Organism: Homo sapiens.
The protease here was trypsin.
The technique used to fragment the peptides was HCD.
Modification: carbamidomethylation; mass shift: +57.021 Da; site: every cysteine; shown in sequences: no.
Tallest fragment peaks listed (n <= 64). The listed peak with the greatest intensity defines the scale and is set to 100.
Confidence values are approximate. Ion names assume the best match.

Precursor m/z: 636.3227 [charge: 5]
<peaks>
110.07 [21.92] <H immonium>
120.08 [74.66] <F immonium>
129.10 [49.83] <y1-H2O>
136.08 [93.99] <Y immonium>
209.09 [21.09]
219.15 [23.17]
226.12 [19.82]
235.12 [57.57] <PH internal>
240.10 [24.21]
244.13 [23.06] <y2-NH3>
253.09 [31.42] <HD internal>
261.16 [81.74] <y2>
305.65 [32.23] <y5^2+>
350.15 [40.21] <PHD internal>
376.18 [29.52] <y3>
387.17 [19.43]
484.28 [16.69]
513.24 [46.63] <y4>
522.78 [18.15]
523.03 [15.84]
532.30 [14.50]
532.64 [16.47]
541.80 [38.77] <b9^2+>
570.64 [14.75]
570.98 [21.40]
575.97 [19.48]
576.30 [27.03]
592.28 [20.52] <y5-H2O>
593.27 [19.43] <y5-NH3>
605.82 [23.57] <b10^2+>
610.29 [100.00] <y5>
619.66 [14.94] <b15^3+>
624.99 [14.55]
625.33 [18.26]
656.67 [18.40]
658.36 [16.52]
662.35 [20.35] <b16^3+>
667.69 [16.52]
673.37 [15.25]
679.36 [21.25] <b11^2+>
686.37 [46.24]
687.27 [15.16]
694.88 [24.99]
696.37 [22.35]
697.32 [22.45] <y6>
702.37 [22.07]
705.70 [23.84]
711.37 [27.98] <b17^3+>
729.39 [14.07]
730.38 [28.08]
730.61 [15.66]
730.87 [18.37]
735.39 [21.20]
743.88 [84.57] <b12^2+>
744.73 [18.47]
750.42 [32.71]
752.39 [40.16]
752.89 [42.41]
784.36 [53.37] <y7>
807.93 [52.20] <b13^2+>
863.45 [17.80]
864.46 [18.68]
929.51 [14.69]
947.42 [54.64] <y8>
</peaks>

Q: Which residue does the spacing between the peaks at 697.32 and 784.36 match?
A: gap=87.04; residue=serine (S); residue mass=87.03

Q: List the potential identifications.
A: DTRGIFRVHQFEKIEQFVYSSPHDNK
Confidence: firm, 99%

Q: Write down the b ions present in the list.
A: b9, b10, b11, b12, b13, b15, b16 and b17.